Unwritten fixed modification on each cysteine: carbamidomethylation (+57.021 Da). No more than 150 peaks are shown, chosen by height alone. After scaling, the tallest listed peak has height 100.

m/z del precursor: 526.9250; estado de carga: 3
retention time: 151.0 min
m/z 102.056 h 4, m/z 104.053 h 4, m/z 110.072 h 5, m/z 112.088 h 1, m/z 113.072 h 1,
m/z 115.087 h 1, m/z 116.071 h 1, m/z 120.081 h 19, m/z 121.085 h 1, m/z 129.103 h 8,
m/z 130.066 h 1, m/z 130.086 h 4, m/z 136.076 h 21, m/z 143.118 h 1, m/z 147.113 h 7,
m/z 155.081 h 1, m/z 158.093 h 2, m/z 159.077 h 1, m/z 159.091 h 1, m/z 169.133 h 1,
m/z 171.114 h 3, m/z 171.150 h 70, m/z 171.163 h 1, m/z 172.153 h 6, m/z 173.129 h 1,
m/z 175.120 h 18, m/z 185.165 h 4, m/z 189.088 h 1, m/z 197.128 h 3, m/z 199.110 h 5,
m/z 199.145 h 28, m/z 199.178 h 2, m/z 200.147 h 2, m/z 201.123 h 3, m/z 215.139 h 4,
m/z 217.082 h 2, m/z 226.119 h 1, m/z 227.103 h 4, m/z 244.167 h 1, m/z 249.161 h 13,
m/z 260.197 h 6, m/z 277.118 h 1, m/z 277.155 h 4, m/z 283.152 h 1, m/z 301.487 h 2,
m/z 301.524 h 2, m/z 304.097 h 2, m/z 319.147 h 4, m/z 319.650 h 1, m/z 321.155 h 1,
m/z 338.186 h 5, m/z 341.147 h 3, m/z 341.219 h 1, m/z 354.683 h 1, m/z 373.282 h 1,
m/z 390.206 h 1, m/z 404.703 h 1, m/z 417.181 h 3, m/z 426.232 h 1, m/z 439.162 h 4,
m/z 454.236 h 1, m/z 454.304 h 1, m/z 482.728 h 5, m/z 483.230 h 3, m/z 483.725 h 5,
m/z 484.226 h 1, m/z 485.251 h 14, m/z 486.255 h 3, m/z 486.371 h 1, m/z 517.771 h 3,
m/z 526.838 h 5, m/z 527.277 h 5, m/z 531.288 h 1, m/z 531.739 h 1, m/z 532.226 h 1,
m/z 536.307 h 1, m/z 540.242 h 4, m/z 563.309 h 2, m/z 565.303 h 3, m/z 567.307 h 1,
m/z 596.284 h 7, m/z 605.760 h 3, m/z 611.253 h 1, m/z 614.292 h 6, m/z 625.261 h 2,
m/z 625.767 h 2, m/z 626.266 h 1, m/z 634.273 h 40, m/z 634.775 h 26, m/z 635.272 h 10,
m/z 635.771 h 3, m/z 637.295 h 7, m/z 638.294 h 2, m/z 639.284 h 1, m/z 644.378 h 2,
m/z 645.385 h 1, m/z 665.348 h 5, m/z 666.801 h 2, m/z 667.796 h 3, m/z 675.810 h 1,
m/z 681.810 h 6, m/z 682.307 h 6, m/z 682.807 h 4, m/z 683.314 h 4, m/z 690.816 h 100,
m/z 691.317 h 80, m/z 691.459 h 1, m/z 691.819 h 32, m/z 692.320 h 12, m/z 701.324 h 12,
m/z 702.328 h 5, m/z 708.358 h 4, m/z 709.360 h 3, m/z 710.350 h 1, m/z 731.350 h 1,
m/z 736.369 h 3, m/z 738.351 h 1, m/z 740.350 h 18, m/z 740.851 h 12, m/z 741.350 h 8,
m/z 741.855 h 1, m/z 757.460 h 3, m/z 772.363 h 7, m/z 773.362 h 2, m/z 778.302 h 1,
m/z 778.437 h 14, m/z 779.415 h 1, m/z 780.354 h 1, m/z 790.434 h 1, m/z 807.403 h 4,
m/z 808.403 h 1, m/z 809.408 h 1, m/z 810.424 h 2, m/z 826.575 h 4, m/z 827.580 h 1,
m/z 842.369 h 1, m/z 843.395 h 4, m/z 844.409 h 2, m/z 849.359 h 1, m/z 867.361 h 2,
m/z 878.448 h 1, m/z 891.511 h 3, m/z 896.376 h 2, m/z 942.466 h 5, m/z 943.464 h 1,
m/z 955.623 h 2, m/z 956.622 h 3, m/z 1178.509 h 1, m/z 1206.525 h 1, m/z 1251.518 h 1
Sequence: VVIGMDVAASEFYR plus a sodium ion in place of a proton (+21.982 Da), site not determined (high, 90%)
Assignments:
  175.120 y1
  338.186 y2
  485.251 y3
  614.292 y4
  701.324 y5
  772.363 y6
  843.395 y7
  942.466 y8
  540.242 y9(2+)
  605.760 y10(2+)
  634.273 y11(2+)
  690.816 y12(2+)
  740.350 y13(2+)
  199.145 b2
  637.295 b6
  736.369 b7
  807.403 b8
  878.448 b9
  158.093 y1-NH3
  321.155 y2-NH3
  596.284 y4-H2O
  625.261 y11-H2O(2+)
  625.767 y11-NH3(2+)
  681.810 y12-H2O(2+)
  682.307 y12-NH3(2+)
  731.350 y13-H2O(2+)
  171.150 a2
  779.415 a8
  143.118 internal IG-CO
  159.077 internal AS
  171.114 internal IG
  189.088 internal SE-CO
  217.082 internal SE
  277.118 internal EF
  439.162 internal IGMD(+21.98)
  102.056 immonium E
  104.053 immonium M
  112.088 immonium R-NH3
  120.081 immonium F
  136.076 immonium Y
  121.085 immonium F M+1
  172.153 a2 M+1
  200.147 b2 M+1
  486.255 y3 M+1
  626.266 y11-NH3(2+) M+1
  634.775 y11(2+) M+1
  635.272 y11(2+) M+2
  635.771 y11(2+) M+3
  638.294 b6 M+1
  682.807 y12-NH3(2+) M+1
  683.314 y12-NH3(2+) M+2
  691.317 y12(2+) M+1
  691.819 y12(2+) M+2
  692.320 y12(2+) M+3
  702.328 y5 M+1
  740.851 y13(2+) M+1
  741.350 y13(2+) M+2
  741.855 y13(2+) M+3
  773.362 y6 M+1
  808.403 b8 M+1
  809.408 b8 M+2
  943.464 y8 M+1

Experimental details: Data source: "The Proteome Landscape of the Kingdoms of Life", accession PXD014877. Sample details: organism: Gallus gallus; fraction: high-pH fraction 7. The protease here was trypsin. Mass spectrometer: Q Exactive. Fragmentation method: HCD.